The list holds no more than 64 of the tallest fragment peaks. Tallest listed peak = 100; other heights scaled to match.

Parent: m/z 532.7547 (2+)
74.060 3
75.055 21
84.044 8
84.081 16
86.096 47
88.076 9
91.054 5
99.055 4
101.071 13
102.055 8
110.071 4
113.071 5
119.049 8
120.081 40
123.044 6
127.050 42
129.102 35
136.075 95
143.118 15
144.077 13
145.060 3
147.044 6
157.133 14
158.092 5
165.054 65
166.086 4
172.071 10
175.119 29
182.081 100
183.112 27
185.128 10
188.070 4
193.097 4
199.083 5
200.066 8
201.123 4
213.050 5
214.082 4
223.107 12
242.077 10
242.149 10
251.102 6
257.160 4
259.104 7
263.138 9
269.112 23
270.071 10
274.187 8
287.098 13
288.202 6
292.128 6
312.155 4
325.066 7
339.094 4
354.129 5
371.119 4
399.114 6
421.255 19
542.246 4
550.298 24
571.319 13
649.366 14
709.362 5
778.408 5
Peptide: (+57.02)-NDEVEFVR
How sure: 0.80
Marked peaks: F immonium 120.081, y1 175.119, y4 550.298, y3 421.255, y5 649.366, a1 144.077, b2 287.098, b2-NH3 270.071, b1 172.071, E-H2O immonium 84.044, y2 274.187, E immonium 102.055, a2 259.104, b3-NH3 399.114, y6 778.408, y1-NH3 158.092, y2-NH3 257.160

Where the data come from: Peptides were produced with trypsin as the protease. Fragmentation type: HCD.